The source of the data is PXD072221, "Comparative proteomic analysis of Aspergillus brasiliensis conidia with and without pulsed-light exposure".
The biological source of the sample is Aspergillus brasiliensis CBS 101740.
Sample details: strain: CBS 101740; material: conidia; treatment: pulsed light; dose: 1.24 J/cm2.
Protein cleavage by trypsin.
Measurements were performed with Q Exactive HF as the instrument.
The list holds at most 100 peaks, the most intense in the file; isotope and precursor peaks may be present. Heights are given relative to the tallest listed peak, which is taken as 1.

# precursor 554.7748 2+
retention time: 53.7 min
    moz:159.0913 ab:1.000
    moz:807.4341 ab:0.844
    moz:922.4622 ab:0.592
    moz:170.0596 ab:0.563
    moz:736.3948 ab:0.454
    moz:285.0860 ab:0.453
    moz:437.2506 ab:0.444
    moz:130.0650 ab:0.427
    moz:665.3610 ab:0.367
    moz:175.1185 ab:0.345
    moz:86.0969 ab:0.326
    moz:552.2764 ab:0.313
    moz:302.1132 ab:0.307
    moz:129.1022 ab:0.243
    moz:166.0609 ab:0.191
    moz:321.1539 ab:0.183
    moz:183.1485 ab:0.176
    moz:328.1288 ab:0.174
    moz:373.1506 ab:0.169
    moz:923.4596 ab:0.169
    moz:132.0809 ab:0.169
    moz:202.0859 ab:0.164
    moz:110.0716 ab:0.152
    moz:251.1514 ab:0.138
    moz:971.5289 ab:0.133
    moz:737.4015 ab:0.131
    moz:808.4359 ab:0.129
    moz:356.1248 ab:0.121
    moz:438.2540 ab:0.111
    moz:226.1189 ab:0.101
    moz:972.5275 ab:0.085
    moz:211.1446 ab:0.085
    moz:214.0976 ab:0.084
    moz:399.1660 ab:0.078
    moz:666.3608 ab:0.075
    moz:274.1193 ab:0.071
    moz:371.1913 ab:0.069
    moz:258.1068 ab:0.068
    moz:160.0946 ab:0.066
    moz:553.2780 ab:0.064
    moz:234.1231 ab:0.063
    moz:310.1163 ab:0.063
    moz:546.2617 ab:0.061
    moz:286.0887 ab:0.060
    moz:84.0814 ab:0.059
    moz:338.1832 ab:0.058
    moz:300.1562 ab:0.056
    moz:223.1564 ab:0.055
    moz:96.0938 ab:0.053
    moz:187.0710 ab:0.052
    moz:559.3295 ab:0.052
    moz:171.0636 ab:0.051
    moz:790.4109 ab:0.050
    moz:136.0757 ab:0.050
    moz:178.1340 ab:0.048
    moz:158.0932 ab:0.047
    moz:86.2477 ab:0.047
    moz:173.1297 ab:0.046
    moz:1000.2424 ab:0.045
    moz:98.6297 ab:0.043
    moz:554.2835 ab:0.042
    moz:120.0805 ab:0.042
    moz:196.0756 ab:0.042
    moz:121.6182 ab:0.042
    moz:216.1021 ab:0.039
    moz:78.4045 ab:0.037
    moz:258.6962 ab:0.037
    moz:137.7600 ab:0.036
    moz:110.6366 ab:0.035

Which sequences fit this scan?
WDAALDVYR, probability 99%

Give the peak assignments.
immonium L/I: 86.0969
immonium Y: 136.0757
y1-NH3: 158.0932
immonium W: 159.0913
immonium W isotope: 160.0946
y1: 175.1185
internal DA: 187.0710
internal DAA: 258.1068
a2: 274.1193
internal ALD: 300.1562
b2: 302.1132
y2-NH3: 321.1539
y2: 338.1832
internal DAAL: 371.1913
b3: 373.1506
y3: 437.2506
y3 isotope: 438.2540
parent-NH3²⁺: 546.2617
y4: 552.2764
y4 isotope: 553.2780
y4 2nd isotope: 554.2835
y5: 665.3610
y5 isotope: 666.3608
y6: 736.3948
y6 isotope: 737.4015
y7-NH3: 790.4109
y7: 807.4341
y7 isotope: 808.4359
y8: 922.4622
y8 isotope: 923.4596

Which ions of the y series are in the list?
y1, y2, y3, y4, y5, y6, y7 and y8.

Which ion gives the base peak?
The ion immonium W gives the peak at m/z 159.0913; it corresponds to the immonium ion of tryptophan.